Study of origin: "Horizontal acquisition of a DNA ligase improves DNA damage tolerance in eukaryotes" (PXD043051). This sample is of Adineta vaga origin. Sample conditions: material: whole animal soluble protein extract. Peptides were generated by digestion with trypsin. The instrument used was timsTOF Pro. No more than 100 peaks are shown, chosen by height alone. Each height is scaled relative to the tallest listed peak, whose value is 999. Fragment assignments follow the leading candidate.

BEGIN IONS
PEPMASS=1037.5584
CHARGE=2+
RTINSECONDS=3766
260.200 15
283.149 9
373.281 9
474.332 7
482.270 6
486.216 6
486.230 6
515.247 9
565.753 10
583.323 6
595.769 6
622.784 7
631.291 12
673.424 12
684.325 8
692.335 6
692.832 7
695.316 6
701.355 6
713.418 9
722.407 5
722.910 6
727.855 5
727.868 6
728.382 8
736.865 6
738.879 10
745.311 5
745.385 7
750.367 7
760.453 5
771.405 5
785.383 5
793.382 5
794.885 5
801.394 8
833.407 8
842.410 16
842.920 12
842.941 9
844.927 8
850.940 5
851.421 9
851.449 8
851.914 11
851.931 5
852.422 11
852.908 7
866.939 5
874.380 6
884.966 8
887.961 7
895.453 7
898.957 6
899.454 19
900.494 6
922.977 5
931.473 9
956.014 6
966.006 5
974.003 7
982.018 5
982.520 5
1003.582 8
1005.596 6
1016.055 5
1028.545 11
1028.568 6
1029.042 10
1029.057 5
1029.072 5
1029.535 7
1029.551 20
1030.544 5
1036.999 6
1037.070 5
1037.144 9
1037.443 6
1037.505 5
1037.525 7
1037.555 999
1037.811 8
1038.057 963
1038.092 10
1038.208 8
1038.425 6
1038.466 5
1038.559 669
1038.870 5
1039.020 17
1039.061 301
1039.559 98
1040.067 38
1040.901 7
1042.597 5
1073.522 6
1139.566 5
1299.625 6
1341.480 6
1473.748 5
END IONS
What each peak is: 260.200 [y2+], 373.281 [y3+], 474.332 [y4+], 631.291 [b6+], 673.424 [y6+], 692.335 [b13-H2O++], 692.832 [b13-NH3++], 701.355 [b13++], 713.418 [y13-H2O++], 722.407 [y13++], 722.910 [y13++ isotope], 727.855 [b14-H2O++], 736.865 [b14++], 760.453 [y7+], 771.405 [y14-NH3++], 801.394 [b8+], 842.410 [b16-H2O++], 851.421 [b16++], 851.931 [b16++ isotope], 887.961 [y16++], 898.957 [b17-H2O++], 899.454 [b17-NH3++], 922.977 [y17-NH3++], 931.473 [y17++], 1028.545 [p-H2O++], 1029.042 [p-H2O++ isotope], 1029.535 [p-H2O++ 2nd isotope], 1037.555 [p++], 1038.057 [p++ isotope]
Hits:
1. LVSSEDIGRDELSAQTLLK (0.99)
Mods: none | Calculated monoisotopic mass: 2073.0954 Da | Error: +3.3 ppm | Intensity explained: 58% | Cleavages seen: 10 of 18 | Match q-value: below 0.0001 | Neutral mass: 2073.102 Da